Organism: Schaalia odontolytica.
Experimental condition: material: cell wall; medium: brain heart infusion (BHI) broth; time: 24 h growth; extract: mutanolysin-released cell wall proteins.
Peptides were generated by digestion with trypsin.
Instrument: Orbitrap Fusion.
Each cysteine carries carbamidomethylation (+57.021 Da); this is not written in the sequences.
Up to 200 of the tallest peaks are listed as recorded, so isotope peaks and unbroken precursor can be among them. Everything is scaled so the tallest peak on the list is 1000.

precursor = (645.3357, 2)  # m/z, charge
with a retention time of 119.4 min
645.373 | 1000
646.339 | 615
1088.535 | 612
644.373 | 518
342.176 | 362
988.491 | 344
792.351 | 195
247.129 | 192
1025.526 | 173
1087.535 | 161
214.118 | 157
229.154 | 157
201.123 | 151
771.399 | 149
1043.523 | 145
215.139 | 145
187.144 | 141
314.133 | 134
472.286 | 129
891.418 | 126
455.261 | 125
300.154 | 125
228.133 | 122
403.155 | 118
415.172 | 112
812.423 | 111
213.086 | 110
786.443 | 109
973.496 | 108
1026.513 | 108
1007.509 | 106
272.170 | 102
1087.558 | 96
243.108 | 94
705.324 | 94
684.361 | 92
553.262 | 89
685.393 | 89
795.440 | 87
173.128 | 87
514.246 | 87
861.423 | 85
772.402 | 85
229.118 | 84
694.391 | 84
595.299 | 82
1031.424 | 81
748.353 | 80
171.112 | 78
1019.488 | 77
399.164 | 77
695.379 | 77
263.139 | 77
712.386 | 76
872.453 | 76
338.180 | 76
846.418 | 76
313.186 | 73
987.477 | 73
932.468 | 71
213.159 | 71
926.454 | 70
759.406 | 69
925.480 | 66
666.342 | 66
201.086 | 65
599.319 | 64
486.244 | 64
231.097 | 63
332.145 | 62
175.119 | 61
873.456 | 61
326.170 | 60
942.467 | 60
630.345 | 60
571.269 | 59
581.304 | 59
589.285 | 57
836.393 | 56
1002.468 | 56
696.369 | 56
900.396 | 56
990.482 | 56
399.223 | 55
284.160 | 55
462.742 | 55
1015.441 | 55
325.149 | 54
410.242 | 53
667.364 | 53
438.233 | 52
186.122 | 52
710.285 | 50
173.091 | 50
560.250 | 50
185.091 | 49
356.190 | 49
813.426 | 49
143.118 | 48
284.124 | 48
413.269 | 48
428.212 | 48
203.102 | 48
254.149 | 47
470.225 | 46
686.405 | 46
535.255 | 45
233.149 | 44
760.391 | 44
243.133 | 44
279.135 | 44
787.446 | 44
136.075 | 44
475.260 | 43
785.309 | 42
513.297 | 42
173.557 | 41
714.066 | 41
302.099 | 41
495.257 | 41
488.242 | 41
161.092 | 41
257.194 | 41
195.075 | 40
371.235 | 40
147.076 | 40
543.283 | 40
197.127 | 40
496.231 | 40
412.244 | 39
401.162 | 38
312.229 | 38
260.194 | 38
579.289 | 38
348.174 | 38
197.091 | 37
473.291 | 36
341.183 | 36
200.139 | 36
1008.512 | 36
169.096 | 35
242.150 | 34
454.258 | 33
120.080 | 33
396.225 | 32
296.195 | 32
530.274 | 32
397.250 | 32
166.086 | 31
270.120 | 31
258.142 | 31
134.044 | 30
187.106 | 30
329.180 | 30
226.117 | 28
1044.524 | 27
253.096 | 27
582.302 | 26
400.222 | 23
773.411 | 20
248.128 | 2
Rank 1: VNQIGSLTETLD [confident]
Modifications: none; Molecular formula: C54H92N14O22; Calculated monoisotopic mass: 1288.6511 Da; Intensity explained: 18%; Backbone bonds with an ion: 8 of 11; From protein: Enolase (eno, A0A2X0U5Q7); Location: 357-368; Taxon: Schaalia odontolytica; Termini: one end was not made by the enzyme; Residues the ladder does not order: V1-N2, G5-S6, T8-E9
Fragment matches: 342.176 b3, 247.129 y2, 1025.526 b10-18, 214.118 b2, 1043.523 b10, 314.133 int(TET-18), 455.261 b4, 1026.513 b10-17, 795.440 b8-18, 229.118 y2-18, 694.391 b7-18, 695.379 b7-17, 712.386 b7, 599.319 b6, 332.145 int(TET), 581.304 b6-18, 325.149 b3-17, 438.233 b4-17, 186.122 a2, 560.250 y5-18, 356.190 int(NQI), 495.257 b5-17, 348.174 y3, 197.091 b2-17, 134.044 y1, 1044.524 b10+i, 582.302 b6-18+i